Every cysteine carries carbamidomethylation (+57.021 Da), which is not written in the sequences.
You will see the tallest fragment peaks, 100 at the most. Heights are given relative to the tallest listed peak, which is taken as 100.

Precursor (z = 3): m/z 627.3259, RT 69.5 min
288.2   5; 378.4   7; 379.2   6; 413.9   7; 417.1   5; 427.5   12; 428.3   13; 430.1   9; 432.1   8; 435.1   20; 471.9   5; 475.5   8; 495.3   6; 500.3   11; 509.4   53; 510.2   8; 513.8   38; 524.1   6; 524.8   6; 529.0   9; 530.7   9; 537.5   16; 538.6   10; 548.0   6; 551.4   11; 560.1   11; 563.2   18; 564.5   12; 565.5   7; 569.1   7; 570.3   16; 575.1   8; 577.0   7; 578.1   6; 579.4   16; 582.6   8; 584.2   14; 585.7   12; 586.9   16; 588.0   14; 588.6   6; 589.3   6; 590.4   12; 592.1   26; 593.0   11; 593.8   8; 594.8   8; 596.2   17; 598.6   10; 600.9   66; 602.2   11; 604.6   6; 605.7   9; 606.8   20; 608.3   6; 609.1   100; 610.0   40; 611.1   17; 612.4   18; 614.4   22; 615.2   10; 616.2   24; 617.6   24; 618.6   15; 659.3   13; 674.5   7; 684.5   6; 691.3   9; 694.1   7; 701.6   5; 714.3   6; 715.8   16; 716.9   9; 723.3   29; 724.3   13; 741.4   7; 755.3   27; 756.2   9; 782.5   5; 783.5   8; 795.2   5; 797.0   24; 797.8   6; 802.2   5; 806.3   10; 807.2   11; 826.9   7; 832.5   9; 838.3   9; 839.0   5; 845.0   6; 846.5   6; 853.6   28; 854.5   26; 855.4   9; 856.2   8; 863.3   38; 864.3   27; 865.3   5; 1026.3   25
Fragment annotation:
mz,ion
288.2,y2 +LR
435.1,y3 +F
563.2,y4 +Q
691.3,y5 +Q
806.3,y6 +D
863.3,y7 +G
432.1,y7++
513.8,y8++ +Y
598.6,y10++ +AV
755.3,b7
427.5,b8++ +V
509.4,b9++ +Y
659.3,b12++ +GDQ
723.3,b13++ +Q
797.0,b14++ +F
417.1,y3-H2O
510.2,b4-H2O
853.6,b15++ or y15-H2O++
756.2,b7 M+1
864.3,y7 M+1
Call: REELGVAVYGDQQFLR [high]
Bonds covered: 9 of 15; Neutral mass: 1878.956 Da; Order taken from the database: R1-V6, L15-R16

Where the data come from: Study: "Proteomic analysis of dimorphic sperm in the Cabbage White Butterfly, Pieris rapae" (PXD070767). The sample originates from Pieris rapae rapae. The proteins had been digested by trypsin. Setup: Orbitrap Fusion Lumos, CID. The fragment scans are low resolution (about ±0.5 m/z).